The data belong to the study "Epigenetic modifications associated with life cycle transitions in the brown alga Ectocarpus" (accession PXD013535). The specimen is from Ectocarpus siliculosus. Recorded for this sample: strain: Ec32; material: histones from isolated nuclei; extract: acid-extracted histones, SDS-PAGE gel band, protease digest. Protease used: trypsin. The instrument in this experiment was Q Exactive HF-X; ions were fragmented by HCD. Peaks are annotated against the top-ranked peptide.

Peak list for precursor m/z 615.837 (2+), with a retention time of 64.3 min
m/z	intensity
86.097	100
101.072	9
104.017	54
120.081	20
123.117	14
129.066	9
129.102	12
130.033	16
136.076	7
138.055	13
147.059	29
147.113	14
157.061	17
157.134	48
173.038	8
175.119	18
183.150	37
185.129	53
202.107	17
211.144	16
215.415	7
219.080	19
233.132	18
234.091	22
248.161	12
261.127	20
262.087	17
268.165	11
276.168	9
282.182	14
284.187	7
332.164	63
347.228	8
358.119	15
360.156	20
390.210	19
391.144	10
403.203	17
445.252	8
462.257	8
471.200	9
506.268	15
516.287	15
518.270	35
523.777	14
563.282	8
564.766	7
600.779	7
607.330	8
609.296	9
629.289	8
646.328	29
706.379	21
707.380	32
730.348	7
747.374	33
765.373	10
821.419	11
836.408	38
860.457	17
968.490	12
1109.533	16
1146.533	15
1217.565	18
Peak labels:
175.119: y1
506.268: y4
765.373: y6
836.408: y7
523.777: y9^2
185.129: b2
282.182: b3
157.134: a2
607.330: parent-NH3^2
86.097: Imm-L/I
101.072: Imm-Q
120.081: Imm-F
Putative peptide: LAPIAMQPFSR 0.99
Monoisotopic mass: 1229.6591 Da
Matched intensity: 28%
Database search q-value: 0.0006
Neutral mass: 1229.659 Da